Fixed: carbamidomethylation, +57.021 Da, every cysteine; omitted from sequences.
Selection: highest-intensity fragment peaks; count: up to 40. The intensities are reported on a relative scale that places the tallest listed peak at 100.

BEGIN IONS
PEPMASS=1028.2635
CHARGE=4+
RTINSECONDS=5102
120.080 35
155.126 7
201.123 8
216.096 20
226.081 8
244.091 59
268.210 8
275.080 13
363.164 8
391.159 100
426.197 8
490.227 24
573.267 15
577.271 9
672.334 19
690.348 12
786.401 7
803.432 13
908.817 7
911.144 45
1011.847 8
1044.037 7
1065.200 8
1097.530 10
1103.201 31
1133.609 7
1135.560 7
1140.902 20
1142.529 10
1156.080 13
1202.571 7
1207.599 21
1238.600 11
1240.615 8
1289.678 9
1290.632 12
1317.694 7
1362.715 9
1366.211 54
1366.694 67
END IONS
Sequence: NEFVSLINCSSQPPLISHGIGKDVESCHDM[+15.9949]AALNILK (90%)
PTMs: oxidation on M30
Molecular formula: C176H285N49O58S3
Precursor mass error: +5.6 ppm
Cleavages seen: 13 of 36
Protein match: Double-stranded RNA-binding protein Staufen homolog 1 (STAU1, O95793)
Neutral mass: 4109.025 Da
Peak labels: 120.080 (F immonium), 201.123 (int SL), 216.096 (a(2)), 226.081 (b(2)-H2O), 244.091 (b(2)), 275.080 (int NC), 363.164 (a(3)), 391.159 (b(3)), 490.227 (b(4)), 577.271 (b(5)), 672.334 (b(6)-H2O), 690.348 (b(6)), 786.401 (b(7)-NH3), 803.432 (b(7)), 911.144 (y(25)³⁺), 1011.847 (y(28)³⁺), 1044.037 (y(19)²⁺), 1065.200 (y(29)³⁺), 1097.530 (b(20)²⁺), 1103.201 (y(30)³⁺), 1140.902 (y(31)³⁺), 1156.080 (y(21)²⁺), 1207.599 (y(33)³⁺), 1238.600 (b(23)-H2O²⁺), 1240.615 (y(34)³⁺), 1317.694 (y(24)²⁺), 1366.211 (y(25)²⁺)

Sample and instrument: Derived from Homo sapiens. Sample conditions: extract: whole proteome; method: triplex SILAC (light/medium/heavy), basic reversed-phase fractionation, Q Exactive; silac mix: light lenalidomide 1 uM, medium lenalidomide 10 uM, heavy DMSO; fraction: 23. The protein sample was treated with trypsin for digestion. Which fragmentation method? HCD.